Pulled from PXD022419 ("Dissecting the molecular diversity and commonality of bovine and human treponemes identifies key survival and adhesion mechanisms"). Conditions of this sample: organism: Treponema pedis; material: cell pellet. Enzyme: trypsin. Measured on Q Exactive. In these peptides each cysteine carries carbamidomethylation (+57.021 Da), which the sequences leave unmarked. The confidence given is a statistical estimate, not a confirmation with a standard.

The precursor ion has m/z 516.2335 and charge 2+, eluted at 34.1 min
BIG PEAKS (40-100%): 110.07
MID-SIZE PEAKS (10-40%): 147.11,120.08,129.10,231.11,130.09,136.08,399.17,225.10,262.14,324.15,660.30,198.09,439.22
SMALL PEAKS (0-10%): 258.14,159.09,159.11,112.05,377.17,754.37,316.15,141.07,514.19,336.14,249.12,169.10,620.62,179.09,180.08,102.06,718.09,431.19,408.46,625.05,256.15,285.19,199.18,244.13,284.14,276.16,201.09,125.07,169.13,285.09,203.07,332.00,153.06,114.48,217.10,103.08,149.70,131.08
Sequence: HSFPWDDK
ID confidence: almost certain, 98%
Modified residues: none | Chemical formula: C48H62N12O14 | Calculated monoisotopic mass: 1030.4508 Da | Precursor mass error: +1.6 ppm | Backbone bonds with an ion: 5 of 7 | From protein: Superoxide dismutase [Cu-Zn] (sodC, S5ZKF1) | Position in protein: 71-78 | Precursor neutral mass: 1030.452 Da | Residues the ladder does not order: H1-S2, P4-W5
Ion assignments:
147.11: y1
262.14: y2
377.17: y3
660.30: y5
225.10: b2
129.10: y1-H2O
130.09: y1-NH3
244.13: y2-H2O
399.17: internal PWD
514.19: internal PWDD
110.07: imm. H
120.08: imm. F
159.09: imm. W